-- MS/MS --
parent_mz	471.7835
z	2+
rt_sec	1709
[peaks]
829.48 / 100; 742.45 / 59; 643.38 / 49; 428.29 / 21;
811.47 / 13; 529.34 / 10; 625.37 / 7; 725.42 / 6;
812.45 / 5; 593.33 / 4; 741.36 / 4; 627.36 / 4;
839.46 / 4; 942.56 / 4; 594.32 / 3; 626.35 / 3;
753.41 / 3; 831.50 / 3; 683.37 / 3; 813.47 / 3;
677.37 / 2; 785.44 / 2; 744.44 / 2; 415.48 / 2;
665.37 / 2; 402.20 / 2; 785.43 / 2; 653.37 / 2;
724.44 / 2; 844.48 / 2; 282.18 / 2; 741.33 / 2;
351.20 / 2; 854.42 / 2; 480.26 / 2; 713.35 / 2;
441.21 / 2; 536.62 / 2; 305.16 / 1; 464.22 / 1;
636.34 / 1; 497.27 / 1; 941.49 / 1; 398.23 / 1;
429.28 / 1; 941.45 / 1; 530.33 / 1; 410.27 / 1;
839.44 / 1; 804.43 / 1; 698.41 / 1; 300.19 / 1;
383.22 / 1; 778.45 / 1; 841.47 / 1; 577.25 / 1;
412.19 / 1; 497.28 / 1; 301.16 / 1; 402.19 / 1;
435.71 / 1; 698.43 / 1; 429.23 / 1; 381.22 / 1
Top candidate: ISVNTPIAK, 0.99
Molecular formula: C42H75N11O13
Backbone bonds with an ion: 6 of 8
Source protein: Transcription elongation factor GreA (greA, A0A3M7LEQ0)
Position in protein: 118-126
Protein's organism: Chryseobacterium nematophagum
Neutral mass: 941.552 Da
Order not shown by the fragments: P6-I7, A8-K9
Peak annotations: 282.18 (b3-18) | 300.19 (b3) | 410.27 (y4-18) | 428.29 (y4) | 497.27 (b5-18) | 529.34 (y5) | 594.32 (b6-18) | 625.37 (y6-18) | 626.35 (y6-17) | 643.38 (y6) | 724.44 (y7-18) | 725.42 (b7) | 742.45 (y7) | 778.45 (b8-18) | 811.47 (y8-18) | 812.45 (y8-17) | 829.48 (y8) | 942.56 (prec)

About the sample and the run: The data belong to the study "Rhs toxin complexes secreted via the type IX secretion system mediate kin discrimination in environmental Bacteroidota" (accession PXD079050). The sample material stems from Chryseobacterium nematophagum. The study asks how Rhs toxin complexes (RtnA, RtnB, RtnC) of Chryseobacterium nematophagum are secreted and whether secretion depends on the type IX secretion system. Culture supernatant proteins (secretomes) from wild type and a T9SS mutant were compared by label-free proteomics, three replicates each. Conditions of this sample: material: culture supernatant (secreted proteins); time: overnight culture; extract: TCA precipitation. For digestion, trypsin was used. Mass spectrometer used: timsTOF HT.